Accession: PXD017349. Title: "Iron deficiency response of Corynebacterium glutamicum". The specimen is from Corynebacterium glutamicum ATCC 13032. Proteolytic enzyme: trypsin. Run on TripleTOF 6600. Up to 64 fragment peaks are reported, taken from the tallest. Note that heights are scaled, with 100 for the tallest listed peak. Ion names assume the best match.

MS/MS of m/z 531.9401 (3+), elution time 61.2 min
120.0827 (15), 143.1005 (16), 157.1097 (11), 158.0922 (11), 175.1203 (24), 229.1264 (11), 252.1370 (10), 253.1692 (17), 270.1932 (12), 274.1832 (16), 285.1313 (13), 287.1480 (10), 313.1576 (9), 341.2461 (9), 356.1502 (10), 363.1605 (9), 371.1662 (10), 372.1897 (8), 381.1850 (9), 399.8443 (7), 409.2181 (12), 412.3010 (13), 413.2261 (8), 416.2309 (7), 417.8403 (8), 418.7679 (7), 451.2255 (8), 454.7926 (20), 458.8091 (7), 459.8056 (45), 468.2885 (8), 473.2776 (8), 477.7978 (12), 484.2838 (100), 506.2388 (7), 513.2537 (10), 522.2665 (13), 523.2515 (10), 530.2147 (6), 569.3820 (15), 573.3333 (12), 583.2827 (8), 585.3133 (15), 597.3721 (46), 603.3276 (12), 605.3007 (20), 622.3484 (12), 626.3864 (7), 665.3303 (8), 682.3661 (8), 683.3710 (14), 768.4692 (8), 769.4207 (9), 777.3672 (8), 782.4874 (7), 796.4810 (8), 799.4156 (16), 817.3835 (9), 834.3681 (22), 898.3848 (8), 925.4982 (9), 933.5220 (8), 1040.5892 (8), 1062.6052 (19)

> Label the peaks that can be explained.
mz,ion
175.1203,y1 +R
451.2255,y3 +FE
522.2665,y4 +A
898.3848,y8
270.1932,b2 +LR
484.2838,b4 +VD
597.3721,b5 +L
925.4982,b9
157.1097,y1-H2O
158.0922,y1-NH3
605.3007,y5-CH4SO
834.3681,y8-CH4SO
253.1692,b2-NH3
120.0827,Imm-F

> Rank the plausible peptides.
{"LRVDLVGGDM(ox)AFER": "confident, 99%"}

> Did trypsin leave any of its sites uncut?
The sequence shows 1: after R2.